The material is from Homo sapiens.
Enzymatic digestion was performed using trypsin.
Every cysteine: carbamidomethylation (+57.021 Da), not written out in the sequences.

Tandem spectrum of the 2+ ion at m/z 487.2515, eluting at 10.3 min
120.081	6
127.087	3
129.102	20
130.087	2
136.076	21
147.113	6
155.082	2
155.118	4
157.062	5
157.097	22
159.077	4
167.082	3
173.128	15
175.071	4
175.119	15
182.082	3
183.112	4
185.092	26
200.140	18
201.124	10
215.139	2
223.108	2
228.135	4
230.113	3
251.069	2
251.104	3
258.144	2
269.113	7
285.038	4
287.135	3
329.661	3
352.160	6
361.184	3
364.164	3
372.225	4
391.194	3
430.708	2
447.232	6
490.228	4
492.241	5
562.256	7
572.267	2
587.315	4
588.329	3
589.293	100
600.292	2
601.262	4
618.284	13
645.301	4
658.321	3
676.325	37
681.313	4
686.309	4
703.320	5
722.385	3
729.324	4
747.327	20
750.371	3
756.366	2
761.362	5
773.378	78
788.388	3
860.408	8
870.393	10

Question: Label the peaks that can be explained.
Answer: 157.097 -> int. SP-CO, 167.082 -> int. SP-H2O, 173.128 -> a2, 175.119 -> y1, 183.112 -> b2-H2O, 185.092 -> int. SP, 201.124 -> b2, 287.135 -> y2-NH3, 329.661 -> y6-H2O²⁺, 391.194 -> y3, 430.708 -> y8²⁺, 492.241 -> y4, 572.267 -> y5-NH3, 589.293 -> y5, 658.321 -> y6-H2O, 676.325 -> y6, 773.378 -> y7, 860.408 -> y8

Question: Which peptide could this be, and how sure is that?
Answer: {"LSPSPTSQ[Deamidated]R": "99%"}